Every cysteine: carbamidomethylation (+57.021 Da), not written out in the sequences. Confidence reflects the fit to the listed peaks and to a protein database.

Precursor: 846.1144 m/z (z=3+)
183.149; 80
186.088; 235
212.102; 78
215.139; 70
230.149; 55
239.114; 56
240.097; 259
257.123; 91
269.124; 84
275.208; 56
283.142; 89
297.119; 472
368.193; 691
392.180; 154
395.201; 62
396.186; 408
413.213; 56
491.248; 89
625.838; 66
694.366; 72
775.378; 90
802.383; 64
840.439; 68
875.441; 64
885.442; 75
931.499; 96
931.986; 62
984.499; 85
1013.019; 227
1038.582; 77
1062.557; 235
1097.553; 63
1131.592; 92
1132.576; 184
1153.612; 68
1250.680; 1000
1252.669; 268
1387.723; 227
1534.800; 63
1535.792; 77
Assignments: [(275.208, "y(2) +KK"), (1038.582, "y(9)"), (1153.612, "y(10) +D"), (1250.680, "y(11) +P"), (625.838, "y(11)++"), (1387.723, "y(12) +H"), (694.366, "y(12)++"), (1534.800, "y(13) +F"), (931.499, "y(16)++ +LDV"), (1013.019, "y(17)++ +Y"), (1062.557, "y(18)++ +V"), (186.088, "b(2) +QG"), (257.123, "b(3) +A"), (413.213, "b(5) +GV"), (239.114, "b(3)-H2O"), (240.097, "b(3)-NH3"), (297.119, "b(4)-NH3"), (395.201, "b(5)-H2O"), (396.186, "b(5)-NH3"), (885.442, "b(9)-H2O"), (984.499, "b(10)-H2O"), (1131.592, "b(11)-H2O"), (1132.576, "b(11)-NH3"), (840.439, "precursor-NH3+++"), (230.149, "int. TK"), (392.180, "int. YLD"), (491.248, "int. VYLD"), (1535.792, "y(13) 13C")]
Potential peptides:
#1 QGAGVVYLDVFHPDIMAFLSTKK	confident
Mods: none
Precursor mass error: +0.7 ppm
Share of listed intensity explained: 73%
Bond coverage: 11 of 22
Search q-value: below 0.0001
Protein's organism: Streptococcus mutans
Residues the ladder does not order: Q1-G2, G4-V5, L8-V10, I15-T21

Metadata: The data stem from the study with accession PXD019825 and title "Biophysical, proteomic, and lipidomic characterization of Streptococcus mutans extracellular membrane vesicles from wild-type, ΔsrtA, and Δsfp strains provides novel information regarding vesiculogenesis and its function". Organism(s): Streptococcus mutans serotype C. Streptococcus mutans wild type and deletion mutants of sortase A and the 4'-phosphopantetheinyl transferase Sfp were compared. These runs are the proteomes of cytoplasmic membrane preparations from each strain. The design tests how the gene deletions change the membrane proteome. Sample details: material: cytoplasmic membrane; medium: Terleckyj defined medium; genotype: srtA deletion. For digestion, trypsin was used. Analysis was carried out on Q Exactive HF.